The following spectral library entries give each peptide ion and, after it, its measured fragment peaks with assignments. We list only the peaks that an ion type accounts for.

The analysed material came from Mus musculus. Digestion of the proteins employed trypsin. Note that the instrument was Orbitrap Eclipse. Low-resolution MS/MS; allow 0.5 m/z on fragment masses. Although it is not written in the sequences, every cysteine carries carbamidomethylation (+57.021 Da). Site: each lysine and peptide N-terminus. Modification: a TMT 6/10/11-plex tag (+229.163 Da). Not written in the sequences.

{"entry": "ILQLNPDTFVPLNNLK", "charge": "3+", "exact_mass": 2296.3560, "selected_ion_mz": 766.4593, "ms2": [[343.25, 145, "b1+"], [376.33, 435, "y1+"], [377.23, 97, "y1+ 13C"], [464.60, 151, "y6++"], [489.40, 156, "y2+"], [553.99, 64, "b8-H2O++"], [563.24, 123, "b8++"], [584.42, 403, "b3+"], [603.47, 150, "y3+"], [604.60, 52, "y3+ 13C"], [636.76, 127, "b9++"], [697.50, 356, "b4+"], [698.55, 134, "b4+ 13C"], [700.43, 59, "y4-NH3+"], [717.42, 230, "y4+"], [718.61, 132, "y4+ 13C"], [783.58, 76, "a5+"], [811.60, 1000, "b5+"], [812.56, 477, "b5+ 13C"], [830.52, 78, "y5+"], [910.58, 174, "y6-NH3+"], [911.60, 74, "y6-NH3+ 13C"], [927.58, 899, "y6+"], [928.52, 490, "y6+ 13C"], [1023.61, 101, "b7+"], [1024.66, 65, "b7+ 13C"], [1026.60, 53, "y7+"], [1106.67, 176, "b8-H2O+"], [1107.64, 120, "b8-H2O+ 13C"], [1124.69, 101, "b8+"], [1125.68, 68, "b8+ 13C"], [1271.73, 75, "b9+"], [1272.75, 54, "b9+ 13C"]]}
Probability: 99%

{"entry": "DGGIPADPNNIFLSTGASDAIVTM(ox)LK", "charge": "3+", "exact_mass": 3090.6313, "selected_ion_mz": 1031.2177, "ms2": [[230.22, 185, "b3++"], [345.19, 81, "b1+"], [376.29, 318, "y1+"], [377.26, 99, "y1+ 13C"], [441.31, 47, "b3-H2O+"], [459.27, 187, "b3+"], [460.24, 69, "b3+ 13C"], [489.38, 185, "y2+"], [490.45, 56, "y2+ 13C"], [544.39, 319, "a4+"], [572.34, 1000, "b4+"], [573.50, 332, "b4+ 13C"], [591.02, 250, "b10++"], [636.51, 59, "y3+"], [647.58, 406, "y10++ or b11++"], [669.27, 42, "b5+"], [712.47, 54, "a6+"], [737.43, 151, "y4+"], [738.38, 64, "y4+ 13C"], [740.37, 124, "b6+"], [836.43, 127, "y5+"], [855.45, 996, "b7+"], [856.46, 475, "b7+ 13C"], [956.74, 51, "y16++"], [1066.50, 64, "b9+"], [1180.61, 110, "b10+"], [1222.68, 44, "y9+"]]}
Probability: 99%